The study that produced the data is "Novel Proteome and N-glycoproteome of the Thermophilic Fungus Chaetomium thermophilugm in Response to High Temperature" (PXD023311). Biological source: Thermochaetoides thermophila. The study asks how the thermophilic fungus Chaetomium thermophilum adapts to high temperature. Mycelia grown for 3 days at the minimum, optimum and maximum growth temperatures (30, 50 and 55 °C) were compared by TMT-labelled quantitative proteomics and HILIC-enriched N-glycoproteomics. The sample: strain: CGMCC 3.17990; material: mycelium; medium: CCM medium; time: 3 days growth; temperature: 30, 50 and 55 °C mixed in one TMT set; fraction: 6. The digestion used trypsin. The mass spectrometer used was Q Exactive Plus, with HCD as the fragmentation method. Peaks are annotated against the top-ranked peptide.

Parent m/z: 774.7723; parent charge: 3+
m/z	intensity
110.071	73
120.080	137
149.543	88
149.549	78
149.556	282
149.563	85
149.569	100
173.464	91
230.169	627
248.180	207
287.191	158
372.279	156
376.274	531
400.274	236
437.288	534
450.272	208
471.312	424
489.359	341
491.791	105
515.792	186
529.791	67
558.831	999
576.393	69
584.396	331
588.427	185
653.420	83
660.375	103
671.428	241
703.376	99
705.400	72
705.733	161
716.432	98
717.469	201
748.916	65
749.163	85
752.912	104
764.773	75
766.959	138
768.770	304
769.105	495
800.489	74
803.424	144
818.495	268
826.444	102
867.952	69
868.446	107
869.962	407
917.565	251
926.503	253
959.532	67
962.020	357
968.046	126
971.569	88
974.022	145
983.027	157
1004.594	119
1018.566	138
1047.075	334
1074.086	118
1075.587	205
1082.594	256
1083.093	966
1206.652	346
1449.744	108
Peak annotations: 376.274 = y1 +K[TMT6plex]; 489.359 = y2 +L; 588.427 = y3 +V; 717.469 = y4 +E; 437.288 = y5++ +R; 558.831 = y7++ +QD; 703.376 = y10++ +SSD; 752.912 = y11++ +V; 826.444 = y12++ +F; 869.962 = y13++ +S; 926.503 = y14++ +I; 962.020 = y15++ +A; 1018.566 = y16++ +L; 287.191 = b1 +[TMT6plex]-G; 400.274 = b2 +L; 471.312 = b3 +A; 584.396 = b4 +I; 671.428 = b5 +S; 818.495 = b6 +F; 917.565 = b7 +V; 1004.594 = b8 +S; 1206.652 = b10 +SD; 1449.744 = b12 +QD; 803.424 = b13++ +R; 867.952 = b14++ +E; 974.022 = b16++ +VL; 971.569 = y6-NH3; 653.420 = b5-H2O; 800.489 = b6-H2O; 372.279 = a2; 768.770 = precursor-H2O+++; 120.080 = imm(F); 230.169 = whole tag; 769.105 = precursor-H2O+++ iso1; 868.446 = b14++ iso1
Suggested sequence: [TMT6plex]-GLAISFVSSDQDREVLK[TMT6plex] (0.99)
Monoisotopic mass: 2321.2997 Da | Mass error: -2.0 ppm | Protein match: ATP-dependent RNA helicase SUB2 (CTHT_0012740, G0S189) | Residues: 392-408 | Species: Chaetomium thermophilum | Measured neutral mass: 2321.295 Da | Residues whose order the peaks leave open: S9-D10, Q11-D12